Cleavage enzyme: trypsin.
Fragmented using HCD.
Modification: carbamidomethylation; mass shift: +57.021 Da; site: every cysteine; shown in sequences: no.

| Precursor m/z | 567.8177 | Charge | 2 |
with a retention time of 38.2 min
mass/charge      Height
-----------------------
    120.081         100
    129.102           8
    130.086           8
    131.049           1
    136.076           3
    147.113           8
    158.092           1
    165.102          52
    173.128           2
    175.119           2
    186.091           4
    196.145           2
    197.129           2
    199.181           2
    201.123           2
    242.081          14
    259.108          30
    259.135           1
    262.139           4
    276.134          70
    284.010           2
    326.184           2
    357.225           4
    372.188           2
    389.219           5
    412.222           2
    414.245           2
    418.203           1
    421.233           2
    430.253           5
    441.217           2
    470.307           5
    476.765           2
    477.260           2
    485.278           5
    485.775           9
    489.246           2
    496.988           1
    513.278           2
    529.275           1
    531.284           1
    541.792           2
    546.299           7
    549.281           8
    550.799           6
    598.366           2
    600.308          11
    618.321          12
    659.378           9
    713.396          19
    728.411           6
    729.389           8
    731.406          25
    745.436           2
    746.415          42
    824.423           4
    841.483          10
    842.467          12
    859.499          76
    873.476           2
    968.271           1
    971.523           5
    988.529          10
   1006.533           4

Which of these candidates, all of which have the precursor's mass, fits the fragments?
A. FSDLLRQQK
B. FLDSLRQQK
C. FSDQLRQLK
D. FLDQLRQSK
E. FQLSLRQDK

Best fit: E
Matched b and y ions per candidate: 2 for A, 2 for B, 2 for C, 2 for D and 11 for E.

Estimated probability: 0.99
Assigned peaks: F immonium 120.081, y1-H2O 129.102, y1-NH3 130.086, y1 147.113, int. LS-CO 173.128, int. LS 201.123, b2-NH3 259.108, y2 262.139, b2 276.134, int. SLR 357.225, b3-NH3 372.188, b3 389.219, y7^2 430.253, int. LSLR 470.307, y8-H2O^2 485.278, int. LRQD 513.278, y4-NH3 529.275, y4 546.299, y5 659.378, b6-NH3 728.411, y6-NH3 729.389, b6 745.436, y6 746.415, y7-H2O 841.483, y7-NH3 842.467, y7 859.499, b8 988.529